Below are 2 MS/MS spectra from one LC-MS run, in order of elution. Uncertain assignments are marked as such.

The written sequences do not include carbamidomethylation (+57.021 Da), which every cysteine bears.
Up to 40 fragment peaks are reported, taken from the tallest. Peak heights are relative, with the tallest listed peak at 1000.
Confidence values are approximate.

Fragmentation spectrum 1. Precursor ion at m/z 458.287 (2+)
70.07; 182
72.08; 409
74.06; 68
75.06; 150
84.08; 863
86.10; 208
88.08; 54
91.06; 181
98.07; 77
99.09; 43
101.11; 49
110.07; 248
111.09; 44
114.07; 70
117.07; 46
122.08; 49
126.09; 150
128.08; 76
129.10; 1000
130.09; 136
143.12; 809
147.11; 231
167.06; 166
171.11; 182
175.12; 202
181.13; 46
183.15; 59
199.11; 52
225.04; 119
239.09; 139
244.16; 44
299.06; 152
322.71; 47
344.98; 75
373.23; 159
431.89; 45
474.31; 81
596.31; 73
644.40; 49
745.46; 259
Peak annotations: -
Proposed peptide: no reliable match
Neutral mass: 914.559 Da

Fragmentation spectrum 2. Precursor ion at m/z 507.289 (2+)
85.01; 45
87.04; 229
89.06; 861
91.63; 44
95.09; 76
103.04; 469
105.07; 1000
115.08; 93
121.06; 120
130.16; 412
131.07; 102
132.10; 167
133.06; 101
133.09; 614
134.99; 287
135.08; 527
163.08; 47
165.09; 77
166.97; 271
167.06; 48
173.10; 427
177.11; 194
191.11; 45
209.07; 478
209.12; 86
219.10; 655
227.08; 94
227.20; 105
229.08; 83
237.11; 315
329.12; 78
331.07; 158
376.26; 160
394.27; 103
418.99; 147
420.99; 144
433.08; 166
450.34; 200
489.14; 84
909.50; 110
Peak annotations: -
Proposed peptide: unassigned
Neutral mass: 1012.563 Da

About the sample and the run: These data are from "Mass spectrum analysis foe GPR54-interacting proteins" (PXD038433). Biological source: Mus musculus. The study asks how the GPCR Gpr54, activated by kisspeptin-10 (Kp-10), controls Src kinase activity in osteoclasts. Gpr54 was immunoprecipitated from RAW264.7 macrophage lysates with or without 20 minutes of Kp-10 treatment, and co-precipitated proteins, especially phosphatases, were identified by label-free mass spectrometry. Sample conditions: strain: RAW264.7; material: macrophage cell line whole-cell lysate; time: 20 minutes; extract: anti-Gpr54 immunoprecipitation, on-bead tryptic digest. The proteins had been digested by trypsin. The fragmentation method was HCD, and the measurements were made on Q Exactive.